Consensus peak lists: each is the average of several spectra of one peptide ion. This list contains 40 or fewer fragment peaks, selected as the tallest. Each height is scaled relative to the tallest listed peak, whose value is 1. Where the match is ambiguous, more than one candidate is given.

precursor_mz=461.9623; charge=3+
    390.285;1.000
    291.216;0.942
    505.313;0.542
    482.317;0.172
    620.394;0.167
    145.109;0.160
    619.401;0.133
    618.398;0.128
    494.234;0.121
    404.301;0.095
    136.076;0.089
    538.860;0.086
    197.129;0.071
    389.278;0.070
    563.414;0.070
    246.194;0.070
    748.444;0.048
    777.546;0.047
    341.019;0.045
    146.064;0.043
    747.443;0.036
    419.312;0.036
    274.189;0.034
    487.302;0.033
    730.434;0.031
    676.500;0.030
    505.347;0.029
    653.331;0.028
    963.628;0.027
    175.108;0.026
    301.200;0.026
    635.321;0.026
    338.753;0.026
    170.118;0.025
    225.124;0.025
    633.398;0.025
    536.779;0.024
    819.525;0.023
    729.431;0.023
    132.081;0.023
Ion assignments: 291.216 is y1, 482.317 is y5 2+, 145.109 is tag ion, 136.076 is Imm-Y, 538.860 is y6 2+, 389.278 is y4 2+, 563.414 is y2, 777.546 is y4, 274.189 is y1-NH3, 676.500 is y3, 963.628 is y5, 338.753 is y3 2+
Matches:
  [iTRAQ4plex]-YIWTIK[iTRAQ4plex]K[iTRAQ4plex]	very high, 99%
Modified residues: an iTRAQ 4-plex tag on the N-terminus, an iTRAQ 4-plex tag on K6 and an iTRAQ 4-plex tag on K7
Molecular formula: C60[13C]9H110N13[15N]3O13
Calculated monoisotopic mass: 1382.8651 Da
Cleavages seen: 6 of 6
Residues whose order the peaks leave open: none

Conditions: Sample from Plasmodium falciparum. Note that fragmentation was by HCD.